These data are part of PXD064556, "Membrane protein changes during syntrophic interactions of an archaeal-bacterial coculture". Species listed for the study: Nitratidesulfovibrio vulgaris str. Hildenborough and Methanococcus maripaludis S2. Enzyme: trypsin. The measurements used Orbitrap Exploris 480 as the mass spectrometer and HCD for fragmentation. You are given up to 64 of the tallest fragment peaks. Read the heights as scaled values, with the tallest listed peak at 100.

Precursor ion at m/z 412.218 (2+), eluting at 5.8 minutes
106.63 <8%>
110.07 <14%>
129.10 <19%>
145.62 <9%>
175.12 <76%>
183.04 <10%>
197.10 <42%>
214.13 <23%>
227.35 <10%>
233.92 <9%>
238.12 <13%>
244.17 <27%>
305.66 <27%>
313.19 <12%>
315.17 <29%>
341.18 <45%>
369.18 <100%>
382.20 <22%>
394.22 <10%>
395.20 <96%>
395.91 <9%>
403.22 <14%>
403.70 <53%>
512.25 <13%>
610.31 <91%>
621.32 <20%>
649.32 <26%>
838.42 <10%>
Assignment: GRPSNHR (prob. 80%); another sequence or form (prob. 20%)
Fragment annotation:
- immonium H, 110.07
- y1, 175.12
- b2-NH3, 197.10
- b2, 214.13
- y5++, 305.66
- precursor-H2O++, 403.22
- precursor-NH3++, 403.70
- b5, 512.25
- y5, 610.31
- a6, 621.32
- b6, 649.32